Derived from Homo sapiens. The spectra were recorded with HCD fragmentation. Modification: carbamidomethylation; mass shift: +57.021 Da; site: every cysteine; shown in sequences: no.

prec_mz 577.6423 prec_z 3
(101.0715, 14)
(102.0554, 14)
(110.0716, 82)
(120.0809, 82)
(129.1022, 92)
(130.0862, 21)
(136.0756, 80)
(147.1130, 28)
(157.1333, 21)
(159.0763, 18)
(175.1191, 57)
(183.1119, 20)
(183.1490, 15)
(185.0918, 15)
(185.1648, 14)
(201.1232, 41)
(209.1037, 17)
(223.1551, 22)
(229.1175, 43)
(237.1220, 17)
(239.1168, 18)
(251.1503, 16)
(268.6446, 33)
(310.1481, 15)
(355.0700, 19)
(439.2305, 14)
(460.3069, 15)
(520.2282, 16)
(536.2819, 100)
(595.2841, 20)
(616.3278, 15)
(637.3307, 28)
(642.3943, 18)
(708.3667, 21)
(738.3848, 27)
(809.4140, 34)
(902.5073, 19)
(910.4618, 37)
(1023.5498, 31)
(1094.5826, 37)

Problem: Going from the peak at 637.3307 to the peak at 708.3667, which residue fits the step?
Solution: It works out to 71.0360, which fits alanine (A) (residue mass 71.0371).

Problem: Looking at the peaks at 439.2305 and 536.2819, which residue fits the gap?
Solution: Taking the difference yields 97.0514, in agreement with proline (P), residue mass 97.0528.

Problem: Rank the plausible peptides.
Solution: {"IDAVTHALTATTPYTR": "99%"}

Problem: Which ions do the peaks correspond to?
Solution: 536.2819 -> y4 | 110.0716 -> imm H | 136.0756 -> imm Y | 175.1191 -> y1 | 229.1175 -> b2 | 201.1232 -> a2 | 1094.5826 -> b11 | 910.4618 -> y8 | 809.4140 -> y7 | 268.6446 -> y4^2 | 1023.5498 -> y9 | 637.3307 -> b6 | 738.3848 -> y6 | 708.3667 -> b7 | 209.1037 -> internal HA | 310.1481 -> internal THA | 616.3278 -> y11^2 | 439.2305 -> y3

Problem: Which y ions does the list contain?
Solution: y1, y3, y4, y6, y7, y8, y9 and y11.

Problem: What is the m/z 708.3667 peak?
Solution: m/z 708.3667 corresponds to b7, i.e. the first 7 residues (IDAVTHA), charge 1+.